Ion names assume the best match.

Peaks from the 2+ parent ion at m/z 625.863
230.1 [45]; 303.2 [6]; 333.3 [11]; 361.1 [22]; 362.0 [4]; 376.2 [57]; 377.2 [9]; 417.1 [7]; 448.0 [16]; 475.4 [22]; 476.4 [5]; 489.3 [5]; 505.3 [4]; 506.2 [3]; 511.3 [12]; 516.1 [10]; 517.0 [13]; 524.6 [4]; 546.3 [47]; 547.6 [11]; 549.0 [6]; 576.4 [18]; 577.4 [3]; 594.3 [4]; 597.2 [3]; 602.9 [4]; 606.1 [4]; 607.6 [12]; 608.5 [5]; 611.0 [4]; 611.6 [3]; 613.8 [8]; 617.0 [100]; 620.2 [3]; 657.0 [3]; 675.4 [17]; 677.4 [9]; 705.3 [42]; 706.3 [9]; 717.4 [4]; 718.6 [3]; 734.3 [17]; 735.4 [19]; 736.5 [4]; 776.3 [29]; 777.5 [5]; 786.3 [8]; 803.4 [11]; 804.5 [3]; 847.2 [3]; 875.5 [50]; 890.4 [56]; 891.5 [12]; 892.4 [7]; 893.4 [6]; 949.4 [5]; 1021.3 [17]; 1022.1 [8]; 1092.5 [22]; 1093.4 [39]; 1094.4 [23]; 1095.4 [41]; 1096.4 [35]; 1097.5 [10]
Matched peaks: {"376.2": "y1+", "475.4": "y2+", "546.3": "y3+", "675.4": "y4+", "803.4": "y5+", "890.4": "y6+", "361.1": "b1+", "576.4": "b3+", "705.3": "b4+", "776.3": "b5+", "875.5": "b6+", "786.3": "y5-NH3+", "333.3": "a1+", "617.0": "p-H2O++", "362.0": "b1+ M+1", "377.2": "y1+ M+1", "476.4": "y2+ M+1", "577.4": "b3+ M+1", "706.3": "b4+ M+1", "777.5": "b5+ M+1", "804.5": "y5+ M+1", "891.5": "y6+ M+1"}
Possible identities:
#1 (+229.16)-MSQEAVK(+229.16) (99%)
PTMs: a TMT 6/10/11-plex tag on the N-terminus and a TMT 6/10/11-plex tag on K7
Molecular formula: C48[13C]8H97N11[15N]2O16S
Calculated mass: 1249.7106 Da
Bonds covered: 6 of 6
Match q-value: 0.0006
Observed mass: 1249.711 Da
Order not fixed by the main ion series: none

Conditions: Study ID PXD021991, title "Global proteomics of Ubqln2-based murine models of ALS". Species listed for the study: Homo sapiens and Mus musculus. Conditions of this sample: material: hippocampus; tmt channels: Ubqln2 knockout and wild type littermates mixed; method: TMT10-plex SPS-MS3, Orbitrap Fusion; fraction: 5. The digest was prepared with trypsin. Precursors were fragmented using CID. Fragments were measured at unit resolution, so match them within 0.5 m/z.